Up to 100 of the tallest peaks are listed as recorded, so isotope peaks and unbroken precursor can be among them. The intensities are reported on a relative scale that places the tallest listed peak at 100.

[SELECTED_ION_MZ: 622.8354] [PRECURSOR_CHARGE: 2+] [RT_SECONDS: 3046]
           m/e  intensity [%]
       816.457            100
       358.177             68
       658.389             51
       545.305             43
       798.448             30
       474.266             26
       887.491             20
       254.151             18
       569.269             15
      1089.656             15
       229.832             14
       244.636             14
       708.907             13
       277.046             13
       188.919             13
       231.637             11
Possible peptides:
  (pyro)-QVFAGTLAALDR, probability 90%
Modifications: cyclisation to pyroglutamate on the N-terminus
Molecular formula: C56H89N15O17
Monoisotopic mass: 1243.6561 Da
Cleavages seen: 5 of 11
From protein: Endonuclease/exonuclease/phosphatase domain-containing protein (CT0957, Q8KDT7)
Order not fixed by the main ion series: Q1-F3, G5-T6, A9-R12
Ions assigned: b3 358.177, y4 474.266, y5 545.305, b6-H2O 569.269, y6 658.389, y8-H2O 798.448, y8 816.457, y9 887.491

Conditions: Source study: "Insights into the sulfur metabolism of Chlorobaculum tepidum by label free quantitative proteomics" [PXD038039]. Sample from Chlorobaculum tepidum TLS. The sample: material: extracellular sulfur globules; time: 20 hours post incubation. The protease used was trypsin. Fragmentation by HCD.